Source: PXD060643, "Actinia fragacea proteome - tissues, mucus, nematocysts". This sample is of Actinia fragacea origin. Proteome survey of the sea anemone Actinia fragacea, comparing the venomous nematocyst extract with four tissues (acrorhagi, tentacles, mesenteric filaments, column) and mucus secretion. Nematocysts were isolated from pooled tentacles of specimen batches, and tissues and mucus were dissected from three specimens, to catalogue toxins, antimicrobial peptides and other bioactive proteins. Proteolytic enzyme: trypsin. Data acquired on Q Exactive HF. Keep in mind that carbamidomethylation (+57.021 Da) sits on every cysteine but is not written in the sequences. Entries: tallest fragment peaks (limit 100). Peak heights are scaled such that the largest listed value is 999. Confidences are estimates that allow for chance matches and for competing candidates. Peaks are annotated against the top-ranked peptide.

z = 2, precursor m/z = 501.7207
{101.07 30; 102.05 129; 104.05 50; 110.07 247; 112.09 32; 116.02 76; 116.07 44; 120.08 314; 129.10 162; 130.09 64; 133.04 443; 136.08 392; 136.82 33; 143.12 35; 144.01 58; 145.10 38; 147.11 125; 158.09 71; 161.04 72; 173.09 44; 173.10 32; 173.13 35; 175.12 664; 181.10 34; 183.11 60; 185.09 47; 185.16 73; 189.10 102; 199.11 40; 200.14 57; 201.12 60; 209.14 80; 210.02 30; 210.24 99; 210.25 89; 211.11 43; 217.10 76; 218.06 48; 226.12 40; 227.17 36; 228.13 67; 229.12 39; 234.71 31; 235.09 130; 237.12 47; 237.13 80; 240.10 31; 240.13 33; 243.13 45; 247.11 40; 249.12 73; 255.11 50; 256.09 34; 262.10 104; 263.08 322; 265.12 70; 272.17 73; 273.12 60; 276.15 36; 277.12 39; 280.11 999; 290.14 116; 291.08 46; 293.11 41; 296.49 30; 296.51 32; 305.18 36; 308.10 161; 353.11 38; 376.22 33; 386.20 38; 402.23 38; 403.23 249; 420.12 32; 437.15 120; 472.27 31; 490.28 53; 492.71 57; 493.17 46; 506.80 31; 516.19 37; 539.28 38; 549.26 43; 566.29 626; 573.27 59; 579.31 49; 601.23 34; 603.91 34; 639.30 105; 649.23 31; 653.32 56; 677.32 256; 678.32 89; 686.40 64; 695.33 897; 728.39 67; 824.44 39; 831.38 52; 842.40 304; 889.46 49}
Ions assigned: 175.12 = y1; 290.14 = y2; 403.23 = y3; 566.29 = y4; 695.33 = y5; 842.40 = y6; 308.10 = b2; 437.15 = b3; 158.09 = y1-NH3; 273.12 = y2-NH3; 386.20 = y3-NH3; 549.26 = y4-NH3; 677.32 = y5-H2O; 133.04 = a1; 280.11 = a2; 492.71 = precursor-H2O++; 201.12 = int LD-CO; 229.12 = int LD; 249.12 = int FE-CO; 265.12 = int EY-CO; 277.12 = int FE; 293.11 = int EY; 102.05 = imm(E); 112.09 = imm(R-NH3); 120.08 = imm(F); 136.08 = imm(Y)
Top candidate: CFEYLDR - confident
Formula: C44H63N11O14S
Share of listed intensity explained: 58%
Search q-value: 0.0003
Measured neutral mass: 1001.427 Da